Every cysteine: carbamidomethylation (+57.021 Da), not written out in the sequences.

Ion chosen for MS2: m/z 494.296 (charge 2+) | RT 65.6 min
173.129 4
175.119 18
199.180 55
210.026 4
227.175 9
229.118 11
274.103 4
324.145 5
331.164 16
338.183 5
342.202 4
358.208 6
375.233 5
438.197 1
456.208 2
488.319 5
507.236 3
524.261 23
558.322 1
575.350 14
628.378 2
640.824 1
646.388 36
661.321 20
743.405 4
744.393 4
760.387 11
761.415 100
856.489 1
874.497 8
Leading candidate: LIDASISIR
Reliability: 0.99
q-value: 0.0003; From protein: Apolipoprotein B-100 isoform X1 (apobb.1, A0A1S3M8X5); Taxon: Salmo salar
Peak labels:
173.129 4 ?
175.119 18 y1
199.180 55 a2
210.026 4 ?
227.175 9 b2
229.118 11 internal ID
274.103 4 internal DAS
324.145 5 ?
331.164 16 ?
338.183 5 ?
342.202 4 b3
358.208 6 y3-NH3
375.233 5 y3
438.197 1 ?
456.208 2 ?
488.319 5 y4
507.236 3 ?
524.261 23 ?
558.322 1 y5-NH3
575.350 14 y5
628.378 2 y6-H2O
640.824 1 ?
646.388 36 y6
661.321 20 ?
743.405 4 y7-H2O
744.393 4 y7-NH3
760.387 11 ?
761.415 100 y7
856.489 1 y8-H2O
874.497 8 y8

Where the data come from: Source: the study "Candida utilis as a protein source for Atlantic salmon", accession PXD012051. Taxon: Salmo salar. Experimental condition: material: blood plasma. Protease for the digest: trypsin. Instrument used: Q Exactive.